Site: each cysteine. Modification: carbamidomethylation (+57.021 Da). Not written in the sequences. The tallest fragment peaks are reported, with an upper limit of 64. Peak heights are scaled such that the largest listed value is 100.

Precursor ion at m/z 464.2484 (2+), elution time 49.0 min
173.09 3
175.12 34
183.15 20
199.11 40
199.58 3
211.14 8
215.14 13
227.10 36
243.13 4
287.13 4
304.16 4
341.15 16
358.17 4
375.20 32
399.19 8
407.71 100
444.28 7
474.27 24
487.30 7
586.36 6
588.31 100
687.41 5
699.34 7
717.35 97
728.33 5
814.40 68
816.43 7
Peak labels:
m/z 588.31: y5+
m/z 407.71: y7++
m/z 717.35: y6+
m/z 814.40: y7+
m/z 199.11: internal PE-CO
m/z 227.10: internal PE
m/z 175.12: y1+
m/z 375.20: y3+
m/z 183.15: a2+
m/z 341.15: internal PEN
m/z 399.19: y7-NH3++
m/z 211.14: b2+
m/z 699.34: y6-H2O+
m/z 358.17: y3-NH3+
m/z 287.13: y2-NH3+
m/z 304.16: y2+
ID: LPENVAER
Confidence: 99%
PTMs: none
Chemical formula: C39H66N12O14
Precursor mass error: +0.1 ppm
Matched intensity: 87%
Precursor neutral mass: 926.482 Da

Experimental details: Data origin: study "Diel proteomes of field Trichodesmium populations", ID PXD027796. Hand-picked colonies rinsed in filtered seawater, collected on 0.2 µm filters and flash frozen; SDS protein extraction, tube-gel trypsin digestion; 4 h C18 nanoLC gradient on a Q Exactive HF, MS1 m/z 380-1280, data-dependent acquisition. Conditions of this sample: organism: Trichodesmium; material: colonies of mixed morphology; setting: open ocean surface, subtropical Atlantic; extract: SDS protein extract, tryptic digest. The protease here was trypsin. Source instrument: Q Exactive HF.